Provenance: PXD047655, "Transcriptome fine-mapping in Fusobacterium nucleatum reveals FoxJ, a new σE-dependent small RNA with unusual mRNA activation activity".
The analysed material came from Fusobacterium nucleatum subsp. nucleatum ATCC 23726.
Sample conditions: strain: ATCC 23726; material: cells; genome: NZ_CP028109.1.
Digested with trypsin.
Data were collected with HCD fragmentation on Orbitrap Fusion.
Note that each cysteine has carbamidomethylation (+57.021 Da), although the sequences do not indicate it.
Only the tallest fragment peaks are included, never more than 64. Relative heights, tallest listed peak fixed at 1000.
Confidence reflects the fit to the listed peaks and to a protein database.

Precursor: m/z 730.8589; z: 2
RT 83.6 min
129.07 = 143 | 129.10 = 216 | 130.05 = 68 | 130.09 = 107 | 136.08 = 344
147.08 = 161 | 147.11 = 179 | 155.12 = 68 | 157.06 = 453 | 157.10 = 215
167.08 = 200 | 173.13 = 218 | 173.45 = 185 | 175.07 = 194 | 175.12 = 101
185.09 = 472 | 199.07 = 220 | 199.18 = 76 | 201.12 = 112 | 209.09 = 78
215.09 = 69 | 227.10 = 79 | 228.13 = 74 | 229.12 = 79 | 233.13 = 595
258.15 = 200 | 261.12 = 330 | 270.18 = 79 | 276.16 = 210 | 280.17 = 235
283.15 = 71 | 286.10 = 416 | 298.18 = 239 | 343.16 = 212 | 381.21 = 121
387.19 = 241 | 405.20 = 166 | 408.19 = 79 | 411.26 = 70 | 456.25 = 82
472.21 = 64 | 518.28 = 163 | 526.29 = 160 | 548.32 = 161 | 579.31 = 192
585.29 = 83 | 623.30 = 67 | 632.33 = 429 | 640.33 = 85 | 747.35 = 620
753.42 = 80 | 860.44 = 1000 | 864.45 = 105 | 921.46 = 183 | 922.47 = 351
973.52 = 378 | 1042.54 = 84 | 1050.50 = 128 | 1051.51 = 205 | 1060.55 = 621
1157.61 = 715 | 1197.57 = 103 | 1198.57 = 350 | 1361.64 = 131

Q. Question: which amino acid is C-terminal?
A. K, lysine.

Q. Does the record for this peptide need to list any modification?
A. None.

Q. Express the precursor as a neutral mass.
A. Computed: 1459.703 Da. Method: (m/z − 1.00728) × 2.

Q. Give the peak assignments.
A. 147.11 (y1), 276.16 (y2), 405.20 (y3), 518.28 (y4), 632.33 (y5), 747.35 (y6), 860.44 (y7), 973.52 (y8), 1060.55 (y9), 1157.61 (y10), 579.31 (y10++), 175.07 (b2), 129.10 (y1-H2O), 130.09 (y1-NH3), 258.15 (y2-H2O), 387.19 (y3-H2O), 1042.54 (y9-H2O), 157.06 (b2-H2O), 286.10 (b3-H2O), 147.08 (a2), 157.10 (PS-CO internal), 167.08 (PS-H2O internal), 173.13 (SI-CO internal), 185.09 (PS internal), 201.12 (SI internal), 209.09 (EP-H2O internal), 227.10 (EP internal), 228.13 (NL internal), 229.12 (LD internal), 280.17 (PSI-H2O internal), 298.18 (PSI internal), 343.16 (LDN internal), 411.26 (PSIL internal), 456.25 (ILDN internal), 472.21 (DNLE internal), 526.29 (PSILD internal), 640.33 (PSILDN internal)

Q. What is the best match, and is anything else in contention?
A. {"SSEPSILDNLEEK": "99%"}

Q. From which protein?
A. Cytosol non-specific dipeptidase (pepD, D5REV5), residues 369 to 381.

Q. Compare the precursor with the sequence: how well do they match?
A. The theoretical m/z is 730.8594, which gives an error of -0.7 ppm.